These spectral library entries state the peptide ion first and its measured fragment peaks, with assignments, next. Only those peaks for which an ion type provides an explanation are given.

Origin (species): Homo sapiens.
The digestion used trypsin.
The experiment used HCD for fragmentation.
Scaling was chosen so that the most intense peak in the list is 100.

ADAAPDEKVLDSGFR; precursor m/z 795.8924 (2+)
[1404.713,2] [y13] [1333.677,4] [y12] [1262.640,92] [y11] [1245.620,3] [y11-NH3] [1244.629,3] [y11-H2O]
[1165.587,10] [y10] [1125.544,13] [b11] [1050.560,16] [y9] [1032.548,2] [y9-H2O] [1010.518,2] [b10]
[921.517,15] [y8] [897.433,5] [b9] [879.422,1] [b9-H2O] [798.363,1] [b8] [793.422,23] [y7]
[786.888,6] [prec-H2O++] [760.375,6] [y14++] [702.861,31] [y13++] [694.353,21] [y6] [682.379,3] [internal-PDEKVL]
[670.269,2] [b7] [667.343,20] [y12++] [658.338,2] [y12-H2O++] [631.824,100] [y11++] [622.819,5] [y11-H2O++]
[583.298,3] [y10++] [581.269,10] [y5] [569.295,5] [internal-PDEKV] [541.227,1] [b6] [525.784,8] [y9++]
[516.779,3] [y9-H2O++] [470.226,9] [internal-PDEK] [466.242,37] [y4] [426.200,1] [b5] [413.168,2] [internal-APDE]
[379.210,2] [y3] [355.162,1] [internal-DAAP] [342.130,8] [internal-PDE] [329.146,14] [b4] [311.136,1] [b4-H2O]
[301.151,7] [a4] [284.125,4] [internal-APD] [258.109,50] [b3] [240.135,2] [internal-AAP] [240.098,1] [b3-H2O]
[230.114,3] [a3] [213.087,4] [internal-PD] [187.072,6] [b2] [175.119,3] [y1]
Confidence in the match: 0.99

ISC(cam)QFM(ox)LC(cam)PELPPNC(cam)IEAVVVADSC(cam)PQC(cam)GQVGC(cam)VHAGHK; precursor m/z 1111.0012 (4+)
[1781.767,4] [y16] [1534.705,11] [y14] [1523.695,46] [y28++] [1475.168,14] [y27++] [1395.615,31] [b11]
[1377.605,4] [b11-H2O] [1331.616,4] [b11-CH4SO] [1289.604,6] [y24++] [1282.531,18] [b10] [1233.063,13] [y23++]
[1168.543,9] [y22++] [1149.561,7] [y11] [1133.023,9] [y21++] [1129.193,7] [y31+++] [1083.489,15] [y20++]
[1056.434,36] [b8] [1038.423,5] [b8-H2O] [1033.954,16] [y19++] [1028.440,4] [a8] [1016.133,100] [y28+++]
[992.436,5] [b8-CH4SO] [984.422,14] [y18++] [964.478,6] [y9] [948.901,7] [y17++] [896.403,15] [b7]
[891.388,12] [y16++] [865.413,13] [y8] [783.319,14] [b6] [767.856,18] [y14++] [765.310,5] [b6-H2O]
[711.315,9] [internal-PPNC(cam)IE] [636.284,4] [b5] [582.272,6] [internal-PPNC(cam)I] [549.291,5] [y5] [500.219,4] [internal-LC(cam)PE]
[469.188,4] [internal-PPNC(cam)] [412.232,4] [y4] [387.134,5] [internal-C(cam)PE] [340.188,10] [internal-PEL] [309.157,4] [internal-PPN]
[227.103,17] [internal-PE]
Confidence in the match: 0.99

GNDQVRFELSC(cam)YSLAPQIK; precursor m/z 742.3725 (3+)
[1306.588,19] [b11] [1166.591,19] [y10] [1146.557,28] [b10] [1128.547,12] [b10-H2O] [1079.558,18] [y9]
[1059.525,30] [b9] [1027.525,7] [y17++] [970.011,7] [y16++] [946.440,38] [b8] [919.527,53] [y8]
[905.981,7] [y15++] [856.448,8] [y14++] [756.463,87] [y7] [670.328,9] [b6] [669.431,41] [y6]
[653.798,5] [b11++] [573.784,5] [b10++] [556.347,50] [y5] [546.305,5] [internal-RFEL] [485.310,100] [y4]
[339.203,11] [internal-PQI] [324.102,5] [internal-C(cam)Y] [296.107,9] [internal-C(cam)Y-CO] [277.119,8] [internal-FE] [260.197,7] [y2]
[248.070,9] [internal-SC(cam)] [243.134,7] [internal-EL] [226.119,18] [internal-PQ] [215.139,6] [internal-EL-CO] [201.123,8] [internal-LS]
[173.129,6] [internal-LS-CO] [172.072,5] [b2]
Confidence in the match: 0.99